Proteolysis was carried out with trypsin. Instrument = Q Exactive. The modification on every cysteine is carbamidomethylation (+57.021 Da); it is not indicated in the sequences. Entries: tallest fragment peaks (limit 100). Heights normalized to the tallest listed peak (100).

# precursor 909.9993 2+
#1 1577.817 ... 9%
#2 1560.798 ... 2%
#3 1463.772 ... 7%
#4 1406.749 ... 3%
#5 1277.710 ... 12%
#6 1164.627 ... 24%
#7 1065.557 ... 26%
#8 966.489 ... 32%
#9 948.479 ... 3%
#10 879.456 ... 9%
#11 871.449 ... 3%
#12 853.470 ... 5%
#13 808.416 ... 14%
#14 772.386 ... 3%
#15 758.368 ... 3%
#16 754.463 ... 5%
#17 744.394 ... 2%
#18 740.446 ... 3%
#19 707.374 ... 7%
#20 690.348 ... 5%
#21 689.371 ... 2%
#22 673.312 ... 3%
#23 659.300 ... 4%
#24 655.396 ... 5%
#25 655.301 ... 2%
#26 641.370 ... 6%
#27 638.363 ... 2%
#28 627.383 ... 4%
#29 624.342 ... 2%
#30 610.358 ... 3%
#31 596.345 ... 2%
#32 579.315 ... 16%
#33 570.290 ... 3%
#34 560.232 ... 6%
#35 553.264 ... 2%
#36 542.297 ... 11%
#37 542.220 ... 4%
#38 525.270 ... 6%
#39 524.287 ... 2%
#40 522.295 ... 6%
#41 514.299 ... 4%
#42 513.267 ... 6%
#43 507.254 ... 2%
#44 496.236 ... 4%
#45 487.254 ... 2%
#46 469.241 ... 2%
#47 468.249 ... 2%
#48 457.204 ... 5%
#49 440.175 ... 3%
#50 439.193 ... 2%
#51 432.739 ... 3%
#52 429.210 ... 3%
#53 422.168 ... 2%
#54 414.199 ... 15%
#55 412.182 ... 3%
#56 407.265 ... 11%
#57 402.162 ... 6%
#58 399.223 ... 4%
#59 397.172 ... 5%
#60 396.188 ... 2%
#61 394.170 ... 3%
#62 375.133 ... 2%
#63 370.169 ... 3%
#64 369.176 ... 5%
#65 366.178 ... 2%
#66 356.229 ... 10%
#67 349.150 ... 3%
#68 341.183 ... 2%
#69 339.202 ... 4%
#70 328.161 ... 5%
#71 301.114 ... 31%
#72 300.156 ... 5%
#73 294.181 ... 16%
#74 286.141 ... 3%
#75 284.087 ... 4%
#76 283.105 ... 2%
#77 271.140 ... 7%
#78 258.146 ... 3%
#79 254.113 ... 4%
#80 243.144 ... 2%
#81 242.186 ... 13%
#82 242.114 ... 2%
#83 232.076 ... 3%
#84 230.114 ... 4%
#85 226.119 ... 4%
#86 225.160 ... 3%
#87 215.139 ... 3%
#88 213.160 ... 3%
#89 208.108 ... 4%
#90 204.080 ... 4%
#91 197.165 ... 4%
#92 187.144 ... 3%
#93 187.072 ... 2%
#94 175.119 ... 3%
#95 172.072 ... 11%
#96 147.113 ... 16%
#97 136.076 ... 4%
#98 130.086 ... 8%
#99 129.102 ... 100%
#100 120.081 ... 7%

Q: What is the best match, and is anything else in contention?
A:
1) IKNGEIVVSATQGDLFK (prob. 99%)

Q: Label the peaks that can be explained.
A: Imm-F at 120.081, y1-H2O at 129.102, y1-NH3 at 130.086, y1 at 147.113, int NG at 172.072, int GE at 187.072, int IV at 213.160, b2-NH3 at 225.160, int TQ at 230.114, b2 at 242.186, int KN at 243.144, int VSA at 258.146, int NGE-H2O at 283.105, int GDL at 286.141, y2 at 294.181, int GEI at 300.156, int NGE at 301.114, b3-NH3 at 339.202, b3 at 356.229, int GEIV at 399.223, int TQGD at 402.162, y3 at 407.265, int NGEI at 414.199, int KNGE at 429.210, a5 at 514.299, y4 at 522.295, b5-H2O at 524.287, b5-NH3 at 525.270, b5 at 542.297, y5 at 579.315, y6-NH3 at 690.348, y6 at 707.374, y7 at 808.416, y8 at 879.456, y9-H2O at 948.479, y9 at 966.489, y10 at 1065.557, y11 at 1164.627, y12 at 1277.710, y13 at 1406.749, y14 at 1463.772, y15-NH3 at 1560.798, y15 at 1577.817

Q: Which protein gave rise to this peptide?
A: Membrane lipoprotein TmpC, putative (TDE_1950, Q73LB5), residues 341 to 357.

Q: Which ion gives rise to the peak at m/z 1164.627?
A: The ion at m/z 1164.627 is y11, corresponding to the last 11 residues (VVSATQGDLFK), charge 1+.

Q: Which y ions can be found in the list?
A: y1, y2, y3, y4, y5, y6, y7, y8, y9, y10, y11, y12, y13, y14 and y15.

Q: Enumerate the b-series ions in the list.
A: b2, b3 and b5.